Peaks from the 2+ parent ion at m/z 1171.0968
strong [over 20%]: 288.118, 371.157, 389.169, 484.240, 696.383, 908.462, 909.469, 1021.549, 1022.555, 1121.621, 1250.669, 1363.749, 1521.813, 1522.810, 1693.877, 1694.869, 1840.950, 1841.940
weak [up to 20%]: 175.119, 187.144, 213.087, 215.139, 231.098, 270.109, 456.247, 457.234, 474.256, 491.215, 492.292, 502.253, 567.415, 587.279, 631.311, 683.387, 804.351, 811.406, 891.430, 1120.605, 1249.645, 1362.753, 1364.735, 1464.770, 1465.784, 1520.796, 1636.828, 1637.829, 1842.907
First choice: TGETIFGDGTLEVLPDGFGFLR (prob. 0.99)
Modifications: none
Calculated monoisotopic mass: 2340.1638 Da
Matched intensity: 44%
Bonds covered: 13 of 21
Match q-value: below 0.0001
Neutral mass: 2340.179 Da
Peak annotations:
175.12: y1
187.14: int(TI-CO)
213.09: int(PD)
215.14: int(TI)
231.10: int(ET)
270.11: b3-H2O
288.12: b3
371.16: b4-H2O
389.17: b4
474.26: a5
484.24: b5-H2O
492.29: y4
502.25: b5
631.31: b6-H2O
696.38: y6
811.41: y7
891.43: y8-NH3
908.46: y8
1021.55: y9
1120.61: y10
1249.65: y11
1362.75: y12
1520.80: y14

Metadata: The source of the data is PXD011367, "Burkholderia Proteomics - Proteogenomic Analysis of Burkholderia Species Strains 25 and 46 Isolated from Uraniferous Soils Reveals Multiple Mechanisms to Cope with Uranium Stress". Sampled organism(s): Burkholderia sp. H5.7(2011). Digest: trypsin. The spectra were recorded on Q Exactive.